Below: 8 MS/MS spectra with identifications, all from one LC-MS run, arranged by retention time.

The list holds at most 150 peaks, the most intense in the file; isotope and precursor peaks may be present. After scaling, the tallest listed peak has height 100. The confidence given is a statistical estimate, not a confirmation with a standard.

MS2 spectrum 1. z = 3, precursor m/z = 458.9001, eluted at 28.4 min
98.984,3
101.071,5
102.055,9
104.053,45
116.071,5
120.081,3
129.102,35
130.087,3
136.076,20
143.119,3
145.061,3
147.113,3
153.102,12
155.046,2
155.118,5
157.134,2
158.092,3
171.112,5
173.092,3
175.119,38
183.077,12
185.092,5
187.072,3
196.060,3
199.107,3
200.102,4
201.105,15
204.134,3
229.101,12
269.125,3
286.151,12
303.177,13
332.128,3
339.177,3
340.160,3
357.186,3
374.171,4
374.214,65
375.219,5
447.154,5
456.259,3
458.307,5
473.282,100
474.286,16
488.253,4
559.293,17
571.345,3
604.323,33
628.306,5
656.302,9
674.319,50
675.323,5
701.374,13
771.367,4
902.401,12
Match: KVEMADPMVAQR
Confidence: very high
Mods: none | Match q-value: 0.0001 | Source protein: Cys-tRNA(Pro)/Cys-tRNA(Cys) deacylase YbaK (ybaK, P0AAR3)
Ion assignments:
175.12  y1
303.18  y2
374.21  y3
473.28  y4
604.32  y5
701.37  y6
488.25  b4
559.29  b5
674.32  b6
771.37  b7
902.40  b8
158.09  y1-NH3
286.15  y2-NH3
357.19  y3-NH3
456.26  y4-NH3
656.30  b6-H2O
143.12  VA-CO internal
171.11  VA internal
187.07  AD internal
200.10  AQ internal
201.11  PM-CO internal
229.10  PM internal
332.13  EMA internal
447.15  EMAD internal
101.07  imm(Q)
102.06  imm(E)
104.05  imm(M)
375.22  y3 13C
474.29  y4 13C
675.32  b6 13C

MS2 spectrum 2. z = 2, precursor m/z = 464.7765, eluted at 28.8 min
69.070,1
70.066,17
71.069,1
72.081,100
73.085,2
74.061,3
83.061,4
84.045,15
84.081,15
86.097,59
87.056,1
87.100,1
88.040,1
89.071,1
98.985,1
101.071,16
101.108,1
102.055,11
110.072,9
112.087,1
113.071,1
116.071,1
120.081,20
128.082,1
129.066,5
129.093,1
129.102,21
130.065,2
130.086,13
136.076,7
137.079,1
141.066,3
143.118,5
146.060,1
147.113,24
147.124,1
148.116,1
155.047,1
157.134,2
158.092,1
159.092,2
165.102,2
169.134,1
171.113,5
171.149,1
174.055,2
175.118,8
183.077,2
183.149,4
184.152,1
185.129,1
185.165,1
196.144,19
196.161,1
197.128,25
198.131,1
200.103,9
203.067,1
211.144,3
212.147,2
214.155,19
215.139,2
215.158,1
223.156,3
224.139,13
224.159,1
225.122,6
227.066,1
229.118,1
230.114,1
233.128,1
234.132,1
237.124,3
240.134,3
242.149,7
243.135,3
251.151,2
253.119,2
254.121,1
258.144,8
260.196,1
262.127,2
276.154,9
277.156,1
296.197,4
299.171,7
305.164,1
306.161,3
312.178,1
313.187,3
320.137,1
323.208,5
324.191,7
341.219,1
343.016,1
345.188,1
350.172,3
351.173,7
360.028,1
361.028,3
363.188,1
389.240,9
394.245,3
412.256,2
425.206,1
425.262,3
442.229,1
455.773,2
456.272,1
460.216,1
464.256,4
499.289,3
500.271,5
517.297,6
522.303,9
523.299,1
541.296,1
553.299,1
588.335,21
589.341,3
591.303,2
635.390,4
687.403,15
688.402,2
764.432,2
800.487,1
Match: QLVAQLEK
Confidence: very high
Mods: none | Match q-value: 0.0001 | Source protein: Free methionine-R-sulfoxide reductase (msrC, P76270)
Ion assignments:
147.11  y1
276.15  y2
389.24  y3
517.30  y4
588.34  y5
687.40  y6
800.49  y7
242.15  b2
341.22  b3
412.26  b4
129.10  y1-H2O
130.09  y1-NH3
258.14  y2-H2O
499.29  y4-H2O
500.27  y4-NH3
224.14  b2-H2O
225.12  b2-NH3
323.21  b3-H2O
324.19  b3-NH3
394.25  b4-H2O
522.30  b5-H2O
635.39  b6-H2O
764.43  b7-H2O
101.07  a1
214.16  a2
455.77  parent-H2O(2+)
143.12  VA-CO internal
171.11  VA internal
200.10  AQ internal
215.14  LE-CO internal
243.14  LE internal
299.17  VAQ internal
313.19  AQL internal
442.23  AQLE internal
72.08  imm(V)
84.05  imm(E-H2O)
84.08  imm(K-NH3)
86.10  imm(L/I)
101.11  imm(K)
102.06  imm(E)
73.09  imm(V) 13C
87.10  imm(L/I) 13C
148.12  y1 13C
215.16  a2 13C
277.16  y2 13C
456.27  parent-H2O(2+) 13C
589.34  y5 13C
688.40  y6 13C

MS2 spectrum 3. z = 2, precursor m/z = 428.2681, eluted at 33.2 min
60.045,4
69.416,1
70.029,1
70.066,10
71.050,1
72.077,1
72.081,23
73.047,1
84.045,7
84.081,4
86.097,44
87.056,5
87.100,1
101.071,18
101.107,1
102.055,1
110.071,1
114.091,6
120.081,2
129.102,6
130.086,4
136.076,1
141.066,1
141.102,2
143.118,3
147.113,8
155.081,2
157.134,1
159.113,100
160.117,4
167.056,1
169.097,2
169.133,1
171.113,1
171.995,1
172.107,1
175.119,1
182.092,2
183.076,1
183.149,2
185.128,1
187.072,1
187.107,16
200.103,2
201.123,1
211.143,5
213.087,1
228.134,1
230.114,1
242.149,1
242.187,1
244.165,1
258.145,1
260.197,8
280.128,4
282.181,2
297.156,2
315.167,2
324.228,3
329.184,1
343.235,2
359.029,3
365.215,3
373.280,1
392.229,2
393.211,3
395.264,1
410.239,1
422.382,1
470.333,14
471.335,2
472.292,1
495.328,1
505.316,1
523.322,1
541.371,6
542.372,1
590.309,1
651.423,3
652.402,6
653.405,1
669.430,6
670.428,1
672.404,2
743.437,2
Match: SVQAPLLK
Confidence: very high
Mods: none | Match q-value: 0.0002 | Source protein: Ribosomal large subunit pseudouridine synthase C (rluC, Q8X8J3)
Ion assignments:
147.11  y1
260.20  y2
373.28  y3
470.33  y4
541.37  y5
669.43  y6
187.11  b2
315.17  b3
129.10  y1-H2O
130.09  y1-NH3
242.19  y2-H2O
652.40  y6-NH3
169.10  b2-H2O
297.16  b3-H2O
60.05  a1
159.11  a2
172.11  QA-CO internal
183.15  PL-CO internal
200.10  QA internal
211.14  PL internal
228.13  VQ internal
282.18  APL internal
324.23  PLL internal
395.26  APLL internal
410.24  QAPL internal
70.07  imm(P)
72.08  imm(V)
84.05  imm(Q-NH3)
84.08  imm(K-NH3)
86.10  imm(L/I)
101.07  imm(Q)
101.11  imm(K)
87.10  imm(L/I) 13C
160.12  a2 13C
471.34  y4 13C
542.37  y5 13C
653.41  y6-NH3 13C
670.43  y6 13C

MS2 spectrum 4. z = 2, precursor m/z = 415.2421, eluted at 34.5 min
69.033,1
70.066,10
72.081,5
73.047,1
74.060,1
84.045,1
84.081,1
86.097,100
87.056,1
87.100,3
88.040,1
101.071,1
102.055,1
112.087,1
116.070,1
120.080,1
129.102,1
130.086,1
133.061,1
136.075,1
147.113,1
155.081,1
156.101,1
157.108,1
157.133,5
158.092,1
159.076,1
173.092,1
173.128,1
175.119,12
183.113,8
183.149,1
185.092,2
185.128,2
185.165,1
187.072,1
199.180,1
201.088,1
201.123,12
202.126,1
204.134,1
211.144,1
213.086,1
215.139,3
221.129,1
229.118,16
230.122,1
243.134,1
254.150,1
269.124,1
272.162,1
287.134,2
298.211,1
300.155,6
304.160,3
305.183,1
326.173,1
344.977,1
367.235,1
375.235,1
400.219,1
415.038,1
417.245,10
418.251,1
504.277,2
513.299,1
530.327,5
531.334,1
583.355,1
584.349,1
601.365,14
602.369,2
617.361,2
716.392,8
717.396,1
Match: LDALLER
Confidence: very high
Mods: none | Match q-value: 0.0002 | Source protein: Der GTPase-activating protein YihI (yihI, Q8X8G9)
Ion assignments:
175.12  y1
304.16  y2
417.25  y3
530.33  y4
601.37  y5
716.39  y6
229.12  b2
300.16  b3
157.11  y1-H2O
158.09  y1-NH3
287.13  y2-NH3
400.22  y3-NH3
513.30  y4-NH3
583.36  y5-H2O
201.12  a2
272.16  a3
157.13  AL-CO internal
159.08  DA-CO internal
185.13  AL internal
187.07  DA internal
215.14  LE-CO internal
243.13  LE internal
298.21  ALL internal
84.05  imm(E-H2O)
86.10  imm(L/I)
88.04  imm(D)
102.06  imm(E)
112.09  imm(R-NH3)
87.10  imm(L/I) 13C
202.13  a2 13C
230.12  b2 13C
418.25  y3 13C
531.33  y4 13C
602.37  y5 13C
717.40  y6 13C

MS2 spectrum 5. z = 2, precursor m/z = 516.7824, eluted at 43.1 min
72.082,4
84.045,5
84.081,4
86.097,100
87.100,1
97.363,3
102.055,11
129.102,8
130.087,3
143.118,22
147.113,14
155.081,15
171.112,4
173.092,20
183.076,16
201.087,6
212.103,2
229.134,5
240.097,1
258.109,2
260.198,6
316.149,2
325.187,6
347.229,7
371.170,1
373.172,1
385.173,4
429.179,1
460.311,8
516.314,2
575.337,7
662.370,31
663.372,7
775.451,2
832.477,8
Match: EAGLSDLSLK
Confidence: very high
Mods: none | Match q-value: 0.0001 | Source protein: Outer membrane protein W (ompW, P0A915)
Ion assignments:
147.11  y1
260.20  y2
347.23  y3
460.31  y4
575.34  y5
662.37  y6
775.45  y7
832.48  y8
201.09  b2
258.11  b3
129.10  y1-H2O
130.09  y1-NH3
183.08  b2-H2O
240.10  b3-H2O
102.06  a1
173.09  a2
143.12  GL-CO internal
171.11  GL internal
316.15  LSD internal
373.17  GLSD internal
84.05  imm(E-H2O)
84.08  imm(K-NH3)
86.10  imm(L/I)
87.10  imm(L/I) 13C
663.37  y6 13C

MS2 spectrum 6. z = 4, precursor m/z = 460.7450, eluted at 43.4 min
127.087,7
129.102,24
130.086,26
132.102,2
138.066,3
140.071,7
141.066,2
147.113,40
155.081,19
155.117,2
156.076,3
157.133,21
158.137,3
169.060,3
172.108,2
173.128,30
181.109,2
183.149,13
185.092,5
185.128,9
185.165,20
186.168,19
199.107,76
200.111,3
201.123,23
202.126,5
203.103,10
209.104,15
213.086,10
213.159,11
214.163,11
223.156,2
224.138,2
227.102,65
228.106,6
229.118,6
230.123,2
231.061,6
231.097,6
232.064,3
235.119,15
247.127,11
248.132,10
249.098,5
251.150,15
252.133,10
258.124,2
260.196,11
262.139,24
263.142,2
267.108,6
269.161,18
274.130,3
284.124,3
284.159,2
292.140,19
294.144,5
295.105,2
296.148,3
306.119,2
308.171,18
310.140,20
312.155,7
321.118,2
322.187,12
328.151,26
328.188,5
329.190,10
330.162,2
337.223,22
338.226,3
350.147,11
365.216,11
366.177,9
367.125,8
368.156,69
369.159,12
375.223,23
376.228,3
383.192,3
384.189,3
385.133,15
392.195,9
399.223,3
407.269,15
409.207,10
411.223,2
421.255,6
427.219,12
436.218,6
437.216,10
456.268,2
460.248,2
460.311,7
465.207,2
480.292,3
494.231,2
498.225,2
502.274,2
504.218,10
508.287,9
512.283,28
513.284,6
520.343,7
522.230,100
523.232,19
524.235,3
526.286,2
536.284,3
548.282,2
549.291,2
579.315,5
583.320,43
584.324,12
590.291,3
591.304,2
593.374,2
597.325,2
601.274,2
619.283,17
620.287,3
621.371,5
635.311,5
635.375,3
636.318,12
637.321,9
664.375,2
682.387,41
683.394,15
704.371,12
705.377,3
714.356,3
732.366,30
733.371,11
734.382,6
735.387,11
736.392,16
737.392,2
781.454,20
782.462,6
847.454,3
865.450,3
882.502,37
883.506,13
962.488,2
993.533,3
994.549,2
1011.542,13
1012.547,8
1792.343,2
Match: TEHPGPLPETVVAHLDK
Confidence: very high
Mods: none | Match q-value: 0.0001 | Source protein: S-adenosylmethionine decarboxylase proenzyme (speD, P0A7F7)
Ion assignments:
147.11  y1
262.14  y2
375.22  y3
512.28  y4
583.32  y5
682.39  y6
781.45  y7
882.50  y8
1011.54  y9
231.10  b2
368.16  b3
465.21  b4
522.23  b5
619.28  b6
732.37  b7
129.10  y1-H2O
130.09  y1-NH3
664.38  y6-H2O
993.53  y9-H2O
213.09  b2-H2O
350.15  b3-H2O
504.22  b5-H2O
601.27  b6-H2O
714.36  b7-H2O
203.10  a2
437.22  a4
494.23  a5
704.37  a7
127.09  PG-CO internal
155.08  PG internal
173.13  TV-CO internal
181.11  AH-CO internal
199.11  PE-CO internal
201.12  TV internal
209.10  AH internal
223.16  HL-CO internal
227.10  PE internal
229.12  LD internal
235.12  HP internal
249.10  EH-H2O internal
251.15  HL internal
252.13  PGP internal
267.11  EH internal
292.14  HPG internal
308.17  VAH internal
310.14  PET-H2O internal
322.19  AHL internal
328.15  PET internal
365.22  PGPL internal
366.18  HLD internal
421.26  VAHL internal
427.22  PETV internal
526.29  PETVV internal
597.33  PETVVA internal
200.11  PE-CO internal 13C
202.13  TV internal 13C
228.11  PE internal 13C
230.12  LD internal 13C
263.14  y2 13C
369.16  b3 13C
376.23  y3 13C
513.28  y4 13C
523.23  b5 13C
524.24  b5 13C2
584.32  y5 13C
620.29  b6 13C
683.39  y6 13C
705.38  a7 13C
733.37  b7 13C
782.46  y7 13C
883.51  y8 13C
1012.55  y9 13C

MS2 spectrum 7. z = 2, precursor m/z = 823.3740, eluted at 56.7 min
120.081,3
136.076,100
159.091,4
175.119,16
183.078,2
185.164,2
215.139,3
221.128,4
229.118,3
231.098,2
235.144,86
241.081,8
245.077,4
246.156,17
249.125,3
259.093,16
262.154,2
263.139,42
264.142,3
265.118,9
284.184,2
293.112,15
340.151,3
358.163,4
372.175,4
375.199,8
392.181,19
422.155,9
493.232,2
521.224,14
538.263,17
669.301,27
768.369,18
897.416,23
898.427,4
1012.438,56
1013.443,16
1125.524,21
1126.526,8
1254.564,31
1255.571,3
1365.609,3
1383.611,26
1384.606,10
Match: VYEEIDEVMYEAR
Confidence: very high
Mods: none | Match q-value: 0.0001 | Source protein: Nucleoside triphosphate pyrophosphohydrolase (mazG, P0AEY4)
Ion assignments:
175.12  y1
246.16  y2
375.20  y3
538.26  y4
669.30  y5
768.37  y6
897.42  y7
1012.44  y8
1125.52  y9
1254.56  y10
1383.61  y11
263.14  b2
392.18  b3
521.22  b4
1365.61  y11-H2O
235.14  a2
493.23  a4
229.12  ID internal
231.10  EE-CO internal
241.08  EE-H2O internal
245.08  DE internal
259.09  EE internal
265.12  YE-CO internal
293.11  YE internal
340.15  EID-H2O internal
358.16  EID internal
372.18  EEI internal
422.16  YEE internal
136.08  imm(Y)
264.14  b2 13C
898.43  y7 13C
1013.44  y8 13C
1126.53  y9 13C
1255.57  y10 13C
1384.61  y11 13C

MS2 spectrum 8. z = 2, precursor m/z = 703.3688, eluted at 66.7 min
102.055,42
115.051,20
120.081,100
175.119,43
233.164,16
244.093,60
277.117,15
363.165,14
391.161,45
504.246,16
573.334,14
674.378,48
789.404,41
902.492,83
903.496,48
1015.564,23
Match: GGEFIIDTVEAVR
Confidence: very high
Mods: none | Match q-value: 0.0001 | Source protein: Protein-L-isoaspartate O-methyltransferase (pcm, P0A7A6)
Ion assignments:
175.12  y1
573.33  y5
674.38  y6
789.40  y7
902.49  y8
1015.56  y9
115.05  b2
244.09  b3
391.16  b4
504.25  b5
363.17  a4
277.12  EF internal
102.06  imm(E)
120.08  imm(F)
903.50  y8 13C

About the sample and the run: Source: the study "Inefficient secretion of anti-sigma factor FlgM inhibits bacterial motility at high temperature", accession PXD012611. The biological material was derived from Escherichia coli. The study compares the proteome and transcriptome of Escherichia coli grown at 37°C and at febrile 42°C to explain why motility drops at high temperature. Proteomes were measured by data-independent acquisition, with a project-specific spectral library built from a pooled peptide sample split into high-pH fractions. Conditions of this sample: run type: fraction series; material: cells; pool: peptides of all growth temperatures (37°C and 42°C); extract: high pH reversed-phase peptide fraction. Proteolysis: trypsin. Data were collected on Q Exactive.